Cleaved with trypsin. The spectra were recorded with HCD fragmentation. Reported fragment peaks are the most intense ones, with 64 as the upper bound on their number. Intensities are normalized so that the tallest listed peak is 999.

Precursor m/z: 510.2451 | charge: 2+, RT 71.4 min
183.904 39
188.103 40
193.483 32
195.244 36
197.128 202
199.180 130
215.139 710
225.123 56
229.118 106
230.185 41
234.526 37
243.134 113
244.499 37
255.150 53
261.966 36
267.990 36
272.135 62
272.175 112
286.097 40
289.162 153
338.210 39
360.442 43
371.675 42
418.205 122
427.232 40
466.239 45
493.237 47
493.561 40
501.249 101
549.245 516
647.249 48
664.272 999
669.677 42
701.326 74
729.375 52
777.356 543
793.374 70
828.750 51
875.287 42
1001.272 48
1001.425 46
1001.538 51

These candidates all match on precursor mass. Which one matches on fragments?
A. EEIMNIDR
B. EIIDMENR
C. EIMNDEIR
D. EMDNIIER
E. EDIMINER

Option B. For the b and y ions, the match counts are 0 for A, 6 for B, 2 for C, 0 for D and 1 for E.

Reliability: 0.99
Matched peaks:
mz,ion
289.162,y_2
418.205,y_3
549.245,y_4
664.272,y_5
777.356,y_6
243.134,b_2
272.135,y_2-17
647.249,y_5-17
225.123,b_2-18
338.210,b_3-18
215.139,a_2
229.118,ID internal